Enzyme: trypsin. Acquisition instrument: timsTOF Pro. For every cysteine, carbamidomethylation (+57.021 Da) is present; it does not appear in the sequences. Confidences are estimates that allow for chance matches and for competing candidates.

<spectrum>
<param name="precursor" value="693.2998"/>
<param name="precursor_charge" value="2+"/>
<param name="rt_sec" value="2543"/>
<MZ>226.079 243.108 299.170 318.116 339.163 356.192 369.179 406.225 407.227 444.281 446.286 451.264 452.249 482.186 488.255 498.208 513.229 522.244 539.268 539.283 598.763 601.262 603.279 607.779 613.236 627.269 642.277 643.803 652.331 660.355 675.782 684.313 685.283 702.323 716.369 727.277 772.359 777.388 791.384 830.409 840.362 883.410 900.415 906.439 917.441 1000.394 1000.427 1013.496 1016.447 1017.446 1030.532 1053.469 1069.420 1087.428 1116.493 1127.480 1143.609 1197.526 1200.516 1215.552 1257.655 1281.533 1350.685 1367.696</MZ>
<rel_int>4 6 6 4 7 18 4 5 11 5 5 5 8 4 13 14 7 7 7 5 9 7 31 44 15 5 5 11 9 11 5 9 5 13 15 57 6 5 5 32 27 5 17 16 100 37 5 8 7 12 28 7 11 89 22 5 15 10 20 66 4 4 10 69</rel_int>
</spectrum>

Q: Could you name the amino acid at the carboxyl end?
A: Arginine, i.e. R.

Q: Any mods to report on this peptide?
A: No modifications to list.

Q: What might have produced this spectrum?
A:
* NALSCLNDYCR (0.99)

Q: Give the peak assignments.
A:
  299.17 b3
  369.18 b4-17
  498.21 y3
  613.24 y4
  627.27 y10-18^2
  727.28 y5
  840.36 y6
  1000.39 y7
  1069.42 y8-18
  1087.43 y8
  1200.52 y9
Likely co-fragmented peptide: QNLLSNLDNQAR, charge 2, m/z 693.36; its peaks: b2 243.11, b3 356.19, y4 488.26, y5 603.28, y6 716.37, y7 830.41, y8 917.44, y10 1143.61, y11 1257.66